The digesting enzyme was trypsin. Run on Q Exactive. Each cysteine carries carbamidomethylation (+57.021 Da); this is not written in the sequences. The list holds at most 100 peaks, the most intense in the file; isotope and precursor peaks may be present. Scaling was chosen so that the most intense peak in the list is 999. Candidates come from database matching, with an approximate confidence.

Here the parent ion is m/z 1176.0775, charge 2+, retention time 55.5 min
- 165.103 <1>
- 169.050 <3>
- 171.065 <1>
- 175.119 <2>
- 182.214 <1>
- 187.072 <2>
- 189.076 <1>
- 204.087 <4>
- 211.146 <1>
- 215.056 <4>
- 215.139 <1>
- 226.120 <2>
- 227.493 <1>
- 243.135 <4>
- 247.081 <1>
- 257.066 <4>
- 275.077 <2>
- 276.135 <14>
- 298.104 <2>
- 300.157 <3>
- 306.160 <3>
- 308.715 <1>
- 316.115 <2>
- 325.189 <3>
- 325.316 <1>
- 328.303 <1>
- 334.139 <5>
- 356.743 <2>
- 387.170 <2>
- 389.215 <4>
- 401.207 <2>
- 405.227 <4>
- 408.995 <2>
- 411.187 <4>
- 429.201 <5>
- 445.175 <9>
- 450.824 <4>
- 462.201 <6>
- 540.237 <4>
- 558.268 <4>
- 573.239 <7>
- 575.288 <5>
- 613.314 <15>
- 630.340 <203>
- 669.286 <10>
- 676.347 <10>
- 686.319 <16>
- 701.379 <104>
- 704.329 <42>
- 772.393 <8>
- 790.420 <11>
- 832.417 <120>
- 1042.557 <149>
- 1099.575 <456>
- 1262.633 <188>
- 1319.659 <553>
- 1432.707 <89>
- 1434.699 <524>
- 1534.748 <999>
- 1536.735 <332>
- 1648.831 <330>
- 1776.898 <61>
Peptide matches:
* LEGEFQITNGYGPIMAPQVMR - 90%
Error: -1.9 ppm; Intensity explained: 67%; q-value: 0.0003
Peak assignments: y1 (175.12) | int EG (187.07) | int PI (211.15) | a2 (215.14) | int PQ (226.12) | b2 (243.14) | int FQ (276.14) | int EGE-H2O (298.10) | b3 (300.16) | y2 (306.16) | int EGE (316.12) | int PQV (325.19) | int GEF (334.14) | y3 (405.23) | b4-H2O (411.19) | b4 (429.20) | int GEFQ (462.20) | y5-NH3 (613.31) | y5 (630.34) | b6-H2O (686.32) | y6 (701.38) | b6 (704.33) | y7 (832.42) | y9 (1042.56) | y10 (1099.58) | y11 (1262.63) | y12 (1319.66) | y14 (1534.75)